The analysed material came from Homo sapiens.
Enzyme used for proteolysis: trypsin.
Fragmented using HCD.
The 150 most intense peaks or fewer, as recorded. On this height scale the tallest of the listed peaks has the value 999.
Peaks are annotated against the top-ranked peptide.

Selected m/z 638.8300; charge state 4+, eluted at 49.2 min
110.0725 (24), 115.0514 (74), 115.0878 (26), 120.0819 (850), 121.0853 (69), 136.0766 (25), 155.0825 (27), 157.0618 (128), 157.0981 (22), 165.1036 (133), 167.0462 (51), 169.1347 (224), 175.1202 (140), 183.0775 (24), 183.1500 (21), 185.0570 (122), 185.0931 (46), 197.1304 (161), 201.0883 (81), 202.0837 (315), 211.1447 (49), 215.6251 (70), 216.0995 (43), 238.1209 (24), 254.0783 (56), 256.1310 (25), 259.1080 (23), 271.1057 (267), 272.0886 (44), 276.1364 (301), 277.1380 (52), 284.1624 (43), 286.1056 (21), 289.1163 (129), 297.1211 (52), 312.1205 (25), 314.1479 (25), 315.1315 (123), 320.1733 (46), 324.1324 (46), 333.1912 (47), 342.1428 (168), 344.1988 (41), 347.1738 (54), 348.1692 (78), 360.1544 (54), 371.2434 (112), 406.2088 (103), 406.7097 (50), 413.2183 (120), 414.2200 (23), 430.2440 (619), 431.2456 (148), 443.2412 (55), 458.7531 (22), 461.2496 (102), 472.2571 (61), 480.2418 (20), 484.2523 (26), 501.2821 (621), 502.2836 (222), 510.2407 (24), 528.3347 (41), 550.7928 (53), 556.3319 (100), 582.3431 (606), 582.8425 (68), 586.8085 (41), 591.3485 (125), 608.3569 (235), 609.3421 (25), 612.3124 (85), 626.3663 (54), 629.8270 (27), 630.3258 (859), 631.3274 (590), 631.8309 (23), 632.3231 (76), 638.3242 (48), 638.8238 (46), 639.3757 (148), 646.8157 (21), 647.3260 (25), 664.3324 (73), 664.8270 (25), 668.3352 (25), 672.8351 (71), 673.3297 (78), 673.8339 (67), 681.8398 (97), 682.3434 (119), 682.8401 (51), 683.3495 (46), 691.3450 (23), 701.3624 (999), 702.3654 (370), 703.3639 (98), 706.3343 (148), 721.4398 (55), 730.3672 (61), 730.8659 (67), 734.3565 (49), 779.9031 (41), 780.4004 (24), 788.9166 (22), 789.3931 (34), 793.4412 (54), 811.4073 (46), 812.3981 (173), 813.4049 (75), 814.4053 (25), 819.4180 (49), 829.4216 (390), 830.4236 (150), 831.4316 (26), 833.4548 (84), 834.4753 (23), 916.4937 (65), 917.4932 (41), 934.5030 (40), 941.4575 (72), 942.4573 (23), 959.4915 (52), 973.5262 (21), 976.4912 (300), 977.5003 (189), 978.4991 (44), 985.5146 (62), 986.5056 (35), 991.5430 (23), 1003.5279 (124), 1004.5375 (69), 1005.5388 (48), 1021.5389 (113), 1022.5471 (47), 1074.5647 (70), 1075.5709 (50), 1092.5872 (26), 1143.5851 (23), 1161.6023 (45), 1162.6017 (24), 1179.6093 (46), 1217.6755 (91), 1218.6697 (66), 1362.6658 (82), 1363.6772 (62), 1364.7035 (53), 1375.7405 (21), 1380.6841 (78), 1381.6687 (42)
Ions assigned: y7 701.3624, y6 630.3258, Imm-F 120.0819, y5 501.2821, y4 430.2440, y6 13C 631.3274, y8 829.4216, y7 13C 702.3654, b2 202.0837, internal-FQ 276.1364, y9 976.4912, b3-H2O 271.1057, internal-PV-CO 169.1347, y5 13C 502.2836, y9 13C 977.5003, y8-NH3 812.3981, b4-H2O 342.1428, internal-PV 197.1304, y8 13C 830.4236, y4 13C 431.2456, y1 175.1202, b3 289.1163, b2-NH3 185.0570, y4-NH3 413.2183, b14-H2O^2+ 13C 682.3434, y8-H2O^2+ 406.2088, y7 13C2 703.3639, b14-H2O^2+ 681.8398, y6-H2O 612.3124, b14-H2O 1362.6658, internal-AE 201.0883, b14 1380.6841, y8-NH3 13C 813.4049, y4^2+ 215.6251, Imm-F 13C 121.0853, b15-NH3^2+ 730.8659, b14-H2O 13C 1363.6772, b15-H2O^2+ 730.3672, internal-PVFQ 472.2571, b4 360.1544, internal-FQA 347.1738, internal-FQ 13C 277.1380, b14-H2O^2+ 13C2 682.8401, y8-H2O^2+ 13C 406.7097, internal-PL 211.1447, y3 333.1912, parent^4+ 638.8238, internal-SP 185.0931, y8-H2O 811.4073, y9 13C2 978.4991, b3-NH3 272.0886, internal-SPV 284.1624, internal-PVF 344.1988, b16-H2O^2+ 779.9031, y11^2+ 586.8085, y8 13C2 831.4316, y5-NH3 484.2523, y8-NH3 13C2 814.4053, internal-SAP 256.1310, b13^2+ 647.3260, internal-SAP-H2O 238.1209, Imm-H 110.0725, internal-AE-H2O 183.0775, b16-H2O^2+ 13C 780.4004, y4-NH3 13C 414.2200, internal-SP-CO 157.0981, internal-PL-CO 183.1500
Peptide matches: {"SNSAPLIHGLSDTSPVFQAEAPSAR": 0.99}
Molecular formula: C110H174N32O38
Precursor mass error: +9.5 ppm
Intensity explained: 67%
Bonds covered: 13 of 24
Observed mass: 2551.291 Da
Residues the ladder does not order: S1-N2, P5-T13, P15-V16, S23-A24